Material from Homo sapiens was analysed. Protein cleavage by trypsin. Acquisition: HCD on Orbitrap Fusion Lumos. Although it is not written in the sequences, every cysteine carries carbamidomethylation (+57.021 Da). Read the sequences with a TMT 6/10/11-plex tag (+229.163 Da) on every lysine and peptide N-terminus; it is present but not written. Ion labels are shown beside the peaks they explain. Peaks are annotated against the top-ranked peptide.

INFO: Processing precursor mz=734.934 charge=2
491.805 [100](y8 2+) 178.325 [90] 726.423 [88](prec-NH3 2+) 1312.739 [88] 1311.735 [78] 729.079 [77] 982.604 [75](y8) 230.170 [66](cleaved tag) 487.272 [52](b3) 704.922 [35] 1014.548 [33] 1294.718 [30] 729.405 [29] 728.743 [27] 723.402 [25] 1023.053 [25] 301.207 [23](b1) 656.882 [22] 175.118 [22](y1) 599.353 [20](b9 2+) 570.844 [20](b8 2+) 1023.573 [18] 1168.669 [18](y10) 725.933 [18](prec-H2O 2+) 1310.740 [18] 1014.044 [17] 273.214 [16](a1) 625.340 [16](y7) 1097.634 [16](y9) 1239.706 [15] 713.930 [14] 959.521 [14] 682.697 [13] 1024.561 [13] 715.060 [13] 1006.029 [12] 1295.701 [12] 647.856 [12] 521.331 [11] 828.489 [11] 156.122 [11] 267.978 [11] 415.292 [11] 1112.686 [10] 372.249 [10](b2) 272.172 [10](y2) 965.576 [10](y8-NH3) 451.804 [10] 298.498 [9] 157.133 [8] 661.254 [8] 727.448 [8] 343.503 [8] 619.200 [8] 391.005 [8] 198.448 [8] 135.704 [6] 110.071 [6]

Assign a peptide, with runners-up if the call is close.
AADKGPAAGPR, probability 0.99

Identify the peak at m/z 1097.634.
The ion y9 gives the peak at m/z 1097.634; it corresponds to the last 9 residues (DKGPAAGPR), charge 1+.

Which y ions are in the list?
y1, y2, y7, y8, y9 and y10.

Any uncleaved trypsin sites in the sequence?
The chain stayed uncut after K4, which makes 1.

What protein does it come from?
ATP-dependent RNA helicase DDX54 (DDX54, Q8TDD1), residues 2 to 12.